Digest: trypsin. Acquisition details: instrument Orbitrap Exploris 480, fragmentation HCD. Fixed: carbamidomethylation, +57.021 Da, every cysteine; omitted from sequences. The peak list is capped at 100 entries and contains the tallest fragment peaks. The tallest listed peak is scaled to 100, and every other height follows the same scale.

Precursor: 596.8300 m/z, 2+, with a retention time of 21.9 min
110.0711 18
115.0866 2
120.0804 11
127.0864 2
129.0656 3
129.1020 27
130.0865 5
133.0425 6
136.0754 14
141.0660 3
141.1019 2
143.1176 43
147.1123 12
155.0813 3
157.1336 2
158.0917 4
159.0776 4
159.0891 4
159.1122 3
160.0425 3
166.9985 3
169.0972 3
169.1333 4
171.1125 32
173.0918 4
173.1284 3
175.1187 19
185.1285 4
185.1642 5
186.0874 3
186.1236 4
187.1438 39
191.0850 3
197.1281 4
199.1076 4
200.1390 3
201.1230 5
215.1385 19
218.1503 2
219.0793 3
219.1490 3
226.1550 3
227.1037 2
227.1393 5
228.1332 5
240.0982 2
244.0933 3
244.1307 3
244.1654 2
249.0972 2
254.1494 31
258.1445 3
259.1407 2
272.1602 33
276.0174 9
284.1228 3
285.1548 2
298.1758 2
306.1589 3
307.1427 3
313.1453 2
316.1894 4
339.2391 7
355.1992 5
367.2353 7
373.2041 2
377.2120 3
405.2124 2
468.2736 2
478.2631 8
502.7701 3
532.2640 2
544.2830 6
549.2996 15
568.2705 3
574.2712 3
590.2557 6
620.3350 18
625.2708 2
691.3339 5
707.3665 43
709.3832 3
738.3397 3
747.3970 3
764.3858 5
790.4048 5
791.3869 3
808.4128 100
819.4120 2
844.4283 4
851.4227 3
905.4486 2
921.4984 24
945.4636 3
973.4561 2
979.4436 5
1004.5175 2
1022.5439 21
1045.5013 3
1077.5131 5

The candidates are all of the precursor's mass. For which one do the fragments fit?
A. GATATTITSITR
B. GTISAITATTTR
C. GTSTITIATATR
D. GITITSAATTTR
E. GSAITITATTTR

(D)

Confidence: 99%
Peak identities: 808.4128 y8+, 707.3665 y7+, 143.1176 a2+, 187.1438 IT-CO internal, 272.1602 b3+, 171.1125 b2+, 254.1494 b3-H2O+, 921.4984 y9+, 1022.5439 y10+, 175.1187 y1+, 215.1385 IT internal, 620.3350 y6+, 549.2996 y5+, 478.2631 y4+, 367.2353 b4-H2O+, 790.4048 y8-H2O+, 158.0917 y1-NH3+, 197.1281 IT-H2O internal, 159.0776 SA internal, 173.0918 AT internal, 502.7701 y10-H2O++, 791.3869 y8-NH3+, 377.2120 y3+, 141.0660 SA-H2O internal, 155.0813 AT-H2O internal, 244.1307 AAT internal, 259.1407 y2-NH3+, 244.1654 a3+